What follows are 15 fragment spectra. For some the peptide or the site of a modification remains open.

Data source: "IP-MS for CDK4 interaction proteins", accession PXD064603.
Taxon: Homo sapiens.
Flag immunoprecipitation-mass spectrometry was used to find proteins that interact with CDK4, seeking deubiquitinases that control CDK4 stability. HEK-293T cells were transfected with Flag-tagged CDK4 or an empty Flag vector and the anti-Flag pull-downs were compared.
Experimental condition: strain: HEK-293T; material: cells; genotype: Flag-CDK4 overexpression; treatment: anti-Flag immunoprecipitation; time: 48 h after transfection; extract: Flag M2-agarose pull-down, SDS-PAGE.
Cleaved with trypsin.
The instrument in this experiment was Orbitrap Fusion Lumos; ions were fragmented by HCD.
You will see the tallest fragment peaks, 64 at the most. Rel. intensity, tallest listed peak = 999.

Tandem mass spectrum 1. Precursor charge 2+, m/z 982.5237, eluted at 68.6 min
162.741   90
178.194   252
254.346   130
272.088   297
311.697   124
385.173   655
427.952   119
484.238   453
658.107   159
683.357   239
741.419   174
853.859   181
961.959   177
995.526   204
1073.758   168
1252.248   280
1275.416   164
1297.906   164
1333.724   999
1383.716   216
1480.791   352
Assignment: [+27.9949]-NEIVFPAGILQAPFYTR (40%)
Measured neutral mass: 1963.033 Da
Peak identities:
- 272.088: b2
- 385.173: b3
- 484.238: b4
- 683.357: y5
- 995.526: y8
- 1333.724: y12
- 1480.791: y13

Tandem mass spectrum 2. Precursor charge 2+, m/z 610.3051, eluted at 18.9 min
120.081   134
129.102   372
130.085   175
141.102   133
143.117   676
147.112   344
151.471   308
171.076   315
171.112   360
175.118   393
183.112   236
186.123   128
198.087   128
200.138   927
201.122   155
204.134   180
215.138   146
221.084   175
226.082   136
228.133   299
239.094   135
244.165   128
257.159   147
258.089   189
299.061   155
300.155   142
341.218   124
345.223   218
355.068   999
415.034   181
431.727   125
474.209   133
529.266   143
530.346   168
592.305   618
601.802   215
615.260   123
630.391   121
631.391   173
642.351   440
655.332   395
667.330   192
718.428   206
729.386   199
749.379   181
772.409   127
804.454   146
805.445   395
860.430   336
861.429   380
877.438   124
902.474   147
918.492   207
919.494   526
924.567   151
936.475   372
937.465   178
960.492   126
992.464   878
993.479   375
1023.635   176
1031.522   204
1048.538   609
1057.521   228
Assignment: NIDQC[+71.0371]SEIVK (35%)
Measured neutral mass: 1218.596 Da
Peak identities:
- 129.102: y1-H2O
- 130.085: y1-NH3
- 147.112: y1
- 200.138: a2
- 228.133: b2
- 749.379: y6
- 877.438: y7
- 992.464: y8

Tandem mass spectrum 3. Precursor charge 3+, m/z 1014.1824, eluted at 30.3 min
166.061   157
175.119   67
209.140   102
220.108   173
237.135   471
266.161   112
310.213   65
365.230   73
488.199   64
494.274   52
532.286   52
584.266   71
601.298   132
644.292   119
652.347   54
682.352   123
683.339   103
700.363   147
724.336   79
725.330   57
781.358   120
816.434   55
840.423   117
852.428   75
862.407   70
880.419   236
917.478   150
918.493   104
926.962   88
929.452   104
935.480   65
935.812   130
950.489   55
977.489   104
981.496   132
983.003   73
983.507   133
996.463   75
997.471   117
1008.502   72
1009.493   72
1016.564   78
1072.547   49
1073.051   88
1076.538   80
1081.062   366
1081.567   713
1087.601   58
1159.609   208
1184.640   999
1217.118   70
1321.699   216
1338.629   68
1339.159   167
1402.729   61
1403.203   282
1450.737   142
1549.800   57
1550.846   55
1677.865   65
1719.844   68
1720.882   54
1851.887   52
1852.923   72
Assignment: VHKEDDGVPVIC[+71.0371]QVEHPAVTGNLQTQR (75%)
Measured neutral mass: 3039.525 Da
Peak identities:
- 175.119: y1
- 209.140: a2
- 237.135: b2
- 266.161: int. HK
- 310.213: int. PVI
- 365.230: b3
- 488.199: int. KEDD
- 494.274: b4
- 532.286: y4
- 652.347: y12-H2O^2+
- 724.336: b6
- 781.358: b7
- 816.434: y7
- 852.428: a8
- 862.407: b8-H2O
- 880.419: b8
- 917.478: y8
- 935.480: y25^3+
- 935.812: y25^3+ 13C
- 977.489: b17^2+
- 983.003: y17^2+
- 983.507: y17^2+ 13C
- 1008.502: precursor-NH3^3+
- 1016.564: y9
- 1072.547: y19-NH3^2+
- 1073.051: y19-NH3^2+ 13C
- 1076.538: b10
- 1081.062: y19^2+
- 1081.567: y19^2+ 13C
- 1087.601: y10
- 1184.640: y11
- 1321.699: y12
- 1450.737: y13
- 1549.800: y14
- 1677.865: y15
- 1719.844: b15

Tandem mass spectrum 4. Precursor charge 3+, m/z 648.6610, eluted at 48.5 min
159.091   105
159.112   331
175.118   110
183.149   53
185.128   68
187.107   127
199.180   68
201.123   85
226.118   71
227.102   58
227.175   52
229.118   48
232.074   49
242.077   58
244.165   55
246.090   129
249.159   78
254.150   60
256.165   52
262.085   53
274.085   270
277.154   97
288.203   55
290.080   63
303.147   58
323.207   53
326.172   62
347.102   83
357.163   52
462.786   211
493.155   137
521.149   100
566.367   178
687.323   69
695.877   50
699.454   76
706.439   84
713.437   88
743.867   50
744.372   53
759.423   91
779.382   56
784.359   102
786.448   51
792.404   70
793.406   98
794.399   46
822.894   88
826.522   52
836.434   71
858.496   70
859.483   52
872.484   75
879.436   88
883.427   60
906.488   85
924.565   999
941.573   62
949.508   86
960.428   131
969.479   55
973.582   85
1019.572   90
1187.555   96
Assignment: SVLSALWNLSAHC[+71.0371]TENK (35%)
Measured neutral mass: 1942.961 Da
Peak identities:
- 159.091: imm W
- 159.112: a2
- 187.107: b2
- 687.323: y11^2+
- 743.867: y12^2+
- 744.372: y12^2+ 13C
- 779.382: y13^2+
- 784.359: y6-H2O
- 822.894: y14^2+
- 879.436: y15^2+
- 960.428: y8
- 1187.555: y10

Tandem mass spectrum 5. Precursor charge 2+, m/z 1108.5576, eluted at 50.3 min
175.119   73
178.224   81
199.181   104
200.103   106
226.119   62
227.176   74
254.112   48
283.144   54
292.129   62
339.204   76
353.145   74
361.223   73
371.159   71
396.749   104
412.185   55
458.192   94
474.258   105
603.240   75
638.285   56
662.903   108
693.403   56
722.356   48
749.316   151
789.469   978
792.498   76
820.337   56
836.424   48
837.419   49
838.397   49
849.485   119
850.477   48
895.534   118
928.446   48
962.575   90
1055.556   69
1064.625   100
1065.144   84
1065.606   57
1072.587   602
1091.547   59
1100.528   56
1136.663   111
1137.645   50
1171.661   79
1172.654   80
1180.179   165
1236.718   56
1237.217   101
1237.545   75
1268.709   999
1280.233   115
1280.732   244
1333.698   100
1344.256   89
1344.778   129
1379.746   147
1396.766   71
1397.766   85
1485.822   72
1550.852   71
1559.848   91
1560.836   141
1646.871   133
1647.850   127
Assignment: [+27.9949]-AQPSSASYQPVPADPFAIVSR (45%); AQPS[+27.9949]SASYQPVPADPFAIVSR (35%)
Species: Homo sapiens
Measured neutral mass: 2215.101 Da
Peak identities (first sequence):
- 175.119: y1
- 200.103: a2
- 226.119: int. QP
- 292.129: int. YQ
- 361.223: y3
- 412.185: b4
- 789.469: y7
- 1055.556: y10-NH3
- 1072.587: y10
- 1171.661: y11
- 1268.709: y12
- 1379.746: y13-NH3
- 1396.766: y13
- 1397.766: y13 13C
- 1559.848: y14
- 1646.871: y15

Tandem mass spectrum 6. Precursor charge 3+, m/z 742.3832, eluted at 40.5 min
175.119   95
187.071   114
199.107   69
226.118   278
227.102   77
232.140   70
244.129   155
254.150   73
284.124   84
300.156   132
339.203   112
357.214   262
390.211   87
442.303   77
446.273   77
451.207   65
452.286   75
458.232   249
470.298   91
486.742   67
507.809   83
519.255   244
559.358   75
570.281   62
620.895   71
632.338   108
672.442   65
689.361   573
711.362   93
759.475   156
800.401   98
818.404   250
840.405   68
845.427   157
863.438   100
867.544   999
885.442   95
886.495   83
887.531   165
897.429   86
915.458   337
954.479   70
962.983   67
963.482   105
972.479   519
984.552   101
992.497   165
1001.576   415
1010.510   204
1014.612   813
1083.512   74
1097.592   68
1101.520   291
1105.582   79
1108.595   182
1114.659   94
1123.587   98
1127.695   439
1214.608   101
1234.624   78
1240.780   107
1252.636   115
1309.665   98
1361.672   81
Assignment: VGVTVAQTTMEPHLLE[+14.0157]AC[+57.0215]VR (35%)
Measured neutral mass: 2224.128 Da
Peak identities:
- 175.119: y1
- 339.203: b4-H2O
- 357.214: b4
- 885.442: y15^2+
- 1108.595: y9
- 1214.608: b12

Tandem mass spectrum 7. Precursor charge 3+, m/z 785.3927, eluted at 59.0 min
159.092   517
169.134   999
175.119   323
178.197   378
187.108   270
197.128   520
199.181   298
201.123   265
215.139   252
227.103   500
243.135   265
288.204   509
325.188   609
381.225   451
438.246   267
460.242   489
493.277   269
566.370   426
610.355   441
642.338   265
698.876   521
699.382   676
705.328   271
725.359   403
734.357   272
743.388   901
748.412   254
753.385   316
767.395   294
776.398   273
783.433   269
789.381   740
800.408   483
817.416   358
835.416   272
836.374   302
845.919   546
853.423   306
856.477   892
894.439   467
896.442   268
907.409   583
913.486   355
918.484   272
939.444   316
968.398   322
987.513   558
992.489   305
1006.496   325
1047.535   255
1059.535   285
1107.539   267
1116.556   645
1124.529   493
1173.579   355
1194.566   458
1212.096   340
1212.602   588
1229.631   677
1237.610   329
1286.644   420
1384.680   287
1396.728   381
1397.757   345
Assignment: AAWYTAGIVGGLSTVAMC[+71.0371]APSEK (40%)
Measured neutral mass: 2353.156 Da
Peak identities:
- 159.092: imm W
- 460.242: y4
- 705.328: y6
- 817.416: y16^2+
- 836.374: y7
- 845.919: y17^2+
- 907.409: y8
- 1006.496: y9
- 1047.535: b11
- 1107.539: y10
- 1194.566: y11
- 1229.631: b13-H2O

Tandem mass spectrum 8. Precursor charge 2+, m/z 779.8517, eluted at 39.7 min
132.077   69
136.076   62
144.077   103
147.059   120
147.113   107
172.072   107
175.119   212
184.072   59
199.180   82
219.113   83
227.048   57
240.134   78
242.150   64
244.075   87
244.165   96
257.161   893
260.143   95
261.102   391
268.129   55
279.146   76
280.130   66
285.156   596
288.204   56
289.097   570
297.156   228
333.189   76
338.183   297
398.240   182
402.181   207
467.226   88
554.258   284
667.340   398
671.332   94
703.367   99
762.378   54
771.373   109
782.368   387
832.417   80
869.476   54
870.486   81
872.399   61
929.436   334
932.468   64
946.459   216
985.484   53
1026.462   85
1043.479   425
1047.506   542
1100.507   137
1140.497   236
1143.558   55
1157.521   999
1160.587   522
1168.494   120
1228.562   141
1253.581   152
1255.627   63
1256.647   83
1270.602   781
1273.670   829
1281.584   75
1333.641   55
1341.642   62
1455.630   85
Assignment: NC[+71.0371]LNNFDLSEYR (75%)
Measured neutral mass: 1557.689 Da
Peak identities:
- 136.076: imm Y
- 175.119: y1
- 261.102: a2
- 289.097: b2
- 338.183: y2
- 402.181: b3
- 467.226: y3
- 554.258: y4
- 667.340: y5
- 782.368: y6
- 929.436: y7
- 1026.462: y8-NH3
- 1043.479: y8
- 1140.497: y9-NH3
- 1157.521: y9
- 1253.581: y10-NH3
- 1270.602: y10

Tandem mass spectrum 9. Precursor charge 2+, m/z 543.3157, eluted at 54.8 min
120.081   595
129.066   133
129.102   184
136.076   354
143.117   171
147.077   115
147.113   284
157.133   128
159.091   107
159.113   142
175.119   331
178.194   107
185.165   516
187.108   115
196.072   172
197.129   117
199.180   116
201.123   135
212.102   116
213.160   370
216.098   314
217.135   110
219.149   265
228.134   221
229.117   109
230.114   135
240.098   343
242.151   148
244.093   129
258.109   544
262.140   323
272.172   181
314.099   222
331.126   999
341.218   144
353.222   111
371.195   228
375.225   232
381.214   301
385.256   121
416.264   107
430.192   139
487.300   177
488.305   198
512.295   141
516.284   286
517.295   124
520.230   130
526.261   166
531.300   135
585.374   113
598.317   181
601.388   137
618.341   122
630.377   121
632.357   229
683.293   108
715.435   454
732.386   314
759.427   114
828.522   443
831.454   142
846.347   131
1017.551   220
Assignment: [+27.9949]-TQLNLLLDK (85%)
Calculated mass: 1084.6128 Da
Share of listed intensity explained: 28%
Species: Homo sapiens
Measured neutral mass: 1084.617 Da
Stretches of unproven order: T1-Q2
Peak identities:
- 129.102: y1-H2O
- 147.113: y1
- 230.114: a2
- 240.098: b2-H2O
- 258.109: b2
- 262.140: y2
- 341.218: int. LNL
- 371.195: b3
- 375.225: y3
- 488.305: y4
- 598.317: b5
- 601.388: y5
- 715.435: y6
- 828.522: y7

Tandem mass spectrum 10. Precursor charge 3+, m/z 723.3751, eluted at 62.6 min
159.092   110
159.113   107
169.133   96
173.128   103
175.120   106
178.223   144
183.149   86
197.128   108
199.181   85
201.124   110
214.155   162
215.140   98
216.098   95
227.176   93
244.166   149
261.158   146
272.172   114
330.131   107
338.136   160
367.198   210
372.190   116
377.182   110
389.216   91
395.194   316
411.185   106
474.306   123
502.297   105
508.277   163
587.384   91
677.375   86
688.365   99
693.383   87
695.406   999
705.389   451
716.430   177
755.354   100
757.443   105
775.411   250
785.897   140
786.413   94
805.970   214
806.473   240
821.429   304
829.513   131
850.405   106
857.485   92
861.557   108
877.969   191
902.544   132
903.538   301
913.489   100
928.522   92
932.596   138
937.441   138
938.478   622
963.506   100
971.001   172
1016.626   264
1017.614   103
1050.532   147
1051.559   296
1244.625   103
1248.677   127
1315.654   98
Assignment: GAVDALAAALAH[+57.0215]ISGASSFEPR (90%)
Calculated mass: 2167.1022 Da
Share of listed intensity explained: 17%
Species: Homo sapiens
Measured neutral mass: 2167.103 Da
Stretches of unproven order: G1-V3, A8-L10, A16-E20
Peak identities:
- 175.120: y1
- 272.172: y2
- 688.365: b15^2+
- 785.897: y15^2+
- 821.429: y16^2+
- 850.405: y8
- 877.969: y17^2+
- 913.489: y18^2+
- 937.441: y9
- 971.001: y19^2+
- 1050.532: y10
- 1244.625: y11
- 1315.654: y12

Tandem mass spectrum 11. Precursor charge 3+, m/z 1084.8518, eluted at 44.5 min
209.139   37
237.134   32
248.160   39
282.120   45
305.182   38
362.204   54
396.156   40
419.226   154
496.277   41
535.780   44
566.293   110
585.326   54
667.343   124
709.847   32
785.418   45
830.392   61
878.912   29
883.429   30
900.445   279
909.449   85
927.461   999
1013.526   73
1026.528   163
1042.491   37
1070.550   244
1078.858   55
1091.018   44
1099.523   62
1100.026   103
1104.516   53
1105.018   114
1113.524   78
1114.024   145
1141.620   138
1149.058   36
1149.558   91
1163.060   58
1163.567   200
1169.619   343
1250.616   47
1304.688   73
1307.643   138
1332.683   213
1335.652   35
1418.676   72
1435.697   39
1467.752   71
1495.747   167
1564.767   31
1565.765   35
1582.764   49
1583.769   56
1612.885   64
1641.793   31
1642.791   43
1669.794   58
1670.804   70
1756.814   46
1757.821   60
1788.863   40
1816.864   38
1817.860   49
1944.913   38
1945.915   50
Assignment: no reliable match
Measured neutral mass: 3251.534 Da

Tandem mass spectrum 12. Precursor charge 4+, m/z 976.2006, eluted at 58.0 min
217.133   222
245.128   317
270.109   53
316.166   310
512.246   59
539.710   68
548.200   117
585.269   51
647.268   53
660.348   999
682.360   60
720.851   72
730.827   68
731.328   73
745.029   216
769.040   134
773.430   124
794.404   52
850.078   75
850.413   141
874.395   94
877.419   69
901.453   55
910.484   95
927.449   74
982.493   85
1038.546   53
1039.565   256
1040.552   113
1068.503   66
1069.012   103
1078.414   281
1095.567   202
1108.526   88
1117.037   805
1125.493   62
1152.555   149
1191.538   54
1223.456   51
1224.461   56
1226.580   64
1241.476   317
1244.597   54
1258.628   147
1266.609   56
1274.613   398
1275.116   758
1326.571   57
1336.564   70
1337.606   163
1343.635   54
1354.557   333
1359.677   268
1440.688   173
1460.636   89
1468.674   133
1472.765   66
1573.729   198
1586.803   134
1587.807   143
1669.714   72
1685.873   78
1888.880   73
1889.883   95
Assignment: DNKDGSC[+71.0371]SAEYIPFAPGDYDVNITYGGAHIPGSPFR (35%)
Measured neutral mass: 3900.773 Da
Peak identities:
- 245.128: y4-NH3^2+
- 270.109: int. PGD
- 316.166: int. PFA
- 539.710: b10^2+
- 548.200: int. PGDYD
- 585.269: int. PFAPGD
- 647.268: int. PGDYDV
- 660.348: y6
- 745.029: y21^3+
- 773.430: y7
- 850.078: y24^3+
- 850.413: y24^3+ 13C
- 910.484: y8
- 982.493: y18^2+
- 1038.546: y10
- 1068.503: y20^2+
- 1069.012: y20^2+ 13C
- 1078.414: b10
- 1095.567: y11
- 1108.526: y21-NH3^2+
- 1117.037: y21^2+
- 1152.555: y22^2+
- 1223.456: b11-H2O
- 1224.461: b11-H2O 13C
- 1241.476: b11
- 1258.628: y12
- 1274.613: y24^2+
- 1275.116: y24^2+ 13C
- 1354.557: b12
- 1359.677: y13
- 1472.765: y14
- 1586.803: y15
- 1587.807: y15 13C
- 1669.714: b15
- 1685.873: y16

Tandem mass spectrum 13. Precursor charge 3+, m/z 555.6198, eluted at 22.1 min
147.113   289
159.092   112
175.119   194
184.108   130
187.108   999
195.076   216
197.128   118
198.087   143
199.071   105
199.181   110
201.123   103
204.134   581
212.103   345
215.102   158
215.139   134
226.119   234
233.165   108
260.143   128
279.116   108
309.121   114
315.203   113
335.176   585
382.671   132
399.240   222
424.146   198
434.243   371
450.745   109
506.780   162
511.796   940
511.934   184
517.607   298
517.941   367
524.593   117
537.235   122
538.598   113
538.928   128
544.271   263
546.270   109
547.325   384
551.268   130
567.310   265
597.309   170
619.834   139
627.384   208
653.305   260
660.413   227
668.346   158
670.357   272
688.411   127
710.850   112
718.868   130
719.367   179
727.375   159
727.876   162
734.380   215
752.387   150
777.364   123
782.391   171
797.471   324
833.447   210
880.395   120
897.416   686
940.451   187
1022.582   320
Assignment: NPNTSEPQHLLVMK[+57.0215] (60%); NPNTSEPQHLLVM[+57.0215]K (15%)
Measured neutral mass: 1663.838 Da
Peak identities (first sequence):
- 184.108: a2
- 187.108: y1-NH3
- 195.076: b2-NH3
- 204.134: y1
- 212.103: b2
- 226.119: int. PQ
- 309.121: b3-NH3
- 335.176: y2
- 399.240: y6^2+
- 434.243: y3
- 511.796: y8^2+
- 517.607: y13^3+
- 517.941: y13^3+ 13C
- 547.325: y4
- 567.310: y9-H2O^2+
- 619.834: y10^2+
- 660.413: y5
- 670.357: y11^2+
- 688.411: int. PQHLLV
- 718.868: y12-NH3^2+
- 719.367: y12-NH3^2+ 13C
- 727.375: y12^2+
- 727.876: y12^2+ 13C
- 797.471: y6
- 1022.582: y8

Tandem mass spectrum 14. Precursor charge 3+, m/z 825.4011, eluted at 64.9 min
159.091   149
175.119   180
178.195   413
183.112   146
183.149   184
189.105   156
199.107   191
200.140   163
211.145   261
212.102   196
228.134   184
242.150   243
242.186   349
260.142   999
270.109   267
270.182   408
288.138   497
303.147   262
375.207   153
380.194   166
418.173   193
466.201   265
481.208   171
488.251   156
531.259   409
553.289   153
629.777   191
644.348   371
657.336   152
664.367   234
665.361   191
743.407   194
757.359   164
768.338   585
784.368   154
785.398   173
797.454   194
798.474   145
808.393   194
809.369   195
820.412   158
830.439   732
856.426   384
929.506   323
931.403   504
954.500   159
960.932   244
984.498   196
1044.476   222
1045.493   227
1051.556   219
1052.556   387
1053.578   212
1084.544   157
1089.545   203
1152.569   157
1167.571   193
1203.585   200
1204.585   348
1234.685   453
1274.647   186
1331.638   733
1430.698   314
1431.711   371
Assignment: C[+71.0371]LPGDPNYLVGANC[+57.0215]VSVLIDHF (75%)
Measured neutral mass: 2473.181 Da
Peak identities:
- 183.149: int. LP-CO
- 211.145: int. LP
- 212.102: int. PN
- 228.134: int. VGA
- 260.142: a2
- 270.109: int. PGD
- 270.182: int. LVG
- 288.138: b2
- 303.147: y2
- 418.173: y3
- 481.208: int. PGDPN
- 488.251: int. PNYL
- 531.259: y4
- 644.348: y5
- 743.407: y6
- 768.338: b7
- 830.439: y7
- 929.506: y8
- 931.403: b8
- 1044.476: b9
- 1045.493: y19^2+
- 1089.545: y9
- 1203.585: y10
- 1331.638: y12
- 1430.698: y13
- 1431.711: y13 13C

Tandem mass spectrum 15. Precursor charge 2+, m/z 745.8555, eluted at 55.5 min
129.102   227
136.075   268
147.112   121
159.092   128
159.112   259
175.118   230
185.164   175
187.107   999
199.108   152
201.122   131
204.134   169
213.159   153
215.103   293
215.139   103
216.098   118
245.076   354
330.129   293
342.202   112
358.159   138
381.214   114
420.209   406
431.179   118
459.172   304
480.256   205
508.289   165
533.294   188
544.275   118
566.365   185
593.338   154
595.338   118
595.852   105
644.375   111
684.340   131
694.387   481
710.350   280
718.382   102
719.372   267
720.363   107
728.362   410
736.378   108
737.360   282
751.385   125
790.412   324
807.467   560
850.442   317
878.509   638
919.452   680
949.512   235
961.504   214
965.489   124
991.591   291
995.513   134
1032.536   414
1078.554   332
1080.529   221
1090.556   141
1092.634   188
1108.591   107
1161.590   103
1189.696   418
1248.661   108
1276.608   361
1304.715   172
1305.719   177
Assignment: DVDEIEAWISE[+57.0215]K (70%)
Measured neutral mass: 1489.696 Da
Peak identities:
- 129.102: y1-H2O
- 147.112: y1
- 159.092: imm W
- 187.107: a2
- 215.103: b2
- 330.129: b3
- 358.159: int. DEI
- 420.209: y3
- 431.179: a4
- 459.172: b4
- 533.294: y4
- 719.372: y5
- 790.412: y6
- 919.452: y7
- 1032.536: y8
- 1276.608: y10